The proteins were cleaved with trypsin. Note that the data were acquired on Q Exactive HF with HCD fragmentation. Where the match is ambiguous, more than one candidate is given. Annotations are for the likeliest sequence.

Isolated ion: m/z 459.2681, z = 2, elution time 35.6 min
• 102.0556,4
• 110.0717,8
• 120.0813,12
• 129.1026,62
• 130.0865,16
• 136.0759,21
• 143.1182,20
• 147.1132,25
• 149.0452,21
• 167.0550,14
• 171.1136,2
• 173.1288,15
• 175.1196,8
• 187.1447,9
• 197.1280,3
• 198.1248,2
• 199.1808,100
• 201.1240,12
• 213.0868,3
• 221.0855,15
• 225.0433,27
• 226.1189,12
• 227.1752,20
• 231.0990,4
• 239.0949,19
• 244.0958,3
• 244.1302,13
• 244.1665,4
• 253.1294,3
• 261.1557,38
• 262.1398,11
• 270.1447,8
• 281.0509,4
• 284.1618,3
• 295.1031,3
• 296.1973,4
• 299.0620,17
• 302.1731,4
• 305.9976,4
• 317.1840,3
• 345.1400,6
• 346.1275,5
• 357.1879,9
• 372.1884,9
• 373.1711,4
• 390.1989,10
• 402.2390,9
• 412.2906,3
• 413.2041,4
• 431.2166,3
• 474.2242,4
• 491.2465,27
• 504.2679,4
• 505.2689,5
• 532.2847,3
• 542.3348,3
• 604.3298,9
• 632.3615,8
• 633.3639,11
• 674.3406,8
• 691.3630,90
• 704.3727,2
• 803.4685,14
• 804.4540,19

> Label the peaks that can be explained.
102.0556: immonium E
129.1026: y1-H2O
130.0865: y1-NH3
147.1132: y1
173.1288: internal-IS-CO
199.1808: a2
201.1240: internal-IS
213.0868: internal-TE-H2O
227.1752: b2
231.0990: internal-TE
244.1302: y2-NH3
261.1557: y2
284.1618: internal-SIT-H2O
296.1973: b3-H2O
302.1731: internal-SIT
345.1400: internal-TEN
372.1884: y3-H2O
373.1711: y3-NH3
390.1989: y3
431.2166: internal-SITE
474.2242: y4-NH3
491.2465: y4
604.3298: y5
674.3406: y6-NH3
691.3630: y6
804.4540: y7

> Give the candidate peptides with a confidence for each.
IISITENK - 0.99

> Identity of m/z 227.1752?
m/z: 227.1752 | Ion: b2 | Description: the first 2 residues (II), charge 1+

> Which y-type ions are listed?
y1, y2, y3, y4, y5, y6 and y7.

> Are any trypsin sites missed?
There are none.